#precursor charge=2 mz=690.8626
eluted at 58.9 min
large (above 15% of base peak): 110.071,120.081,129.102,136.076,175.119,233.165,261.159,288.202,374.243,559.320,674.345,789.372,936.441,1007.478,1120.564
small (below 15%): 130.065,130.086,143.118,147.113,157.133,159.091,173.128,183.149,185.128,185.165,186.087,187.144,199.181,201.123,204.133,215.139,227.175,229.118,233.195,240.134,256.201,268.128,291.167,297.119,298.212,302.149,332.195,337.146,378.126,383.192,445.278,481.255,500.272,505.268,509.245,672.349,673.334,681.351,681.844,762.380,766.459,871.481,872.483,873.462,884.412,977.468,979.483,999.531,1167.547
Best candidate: FILAFDDPTVSR
Assignment confidence: 0.99
PTMs: none
Calculated monoisotopic mass: 1379.7085 Da
Error: +1.5 ppm
Bonds covered: 7 of 11
Residues the ladder does not order: F1-I2, P8-S11
Fragment matches: 233.165 a_2, 559.320 y_5, 1007.478 y_9, 261.159 b_2, 1120.564 y_10, 936.441 y_8, 120.081 imm. F, 789.372 y_7, 674.345 y_6, 374.243 b_3, 175.119 y_1, 185.128 internal LA, 157.133 internal LA-CO, 332.195 internal LAF, 201.123 internal TV, 173.128 internal TV-CO, 227.175 internal IL, 199.181 internal IL-CO, 378.126 internal FDD, 445.278 b_4, 298.212 internal ILA

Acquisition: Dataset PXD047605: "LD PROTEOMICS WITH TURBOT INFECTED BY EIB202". Sample organism: Scophthalmus maximus. Experimental condition: material: liver lipid droplets; time: 48 hours post-injection; treatment: PBS injection (control). Proteolysis was carried out with trypsin. The peptide ions were fragmented by HCD; the mass spectrometer was Q Exactive HF.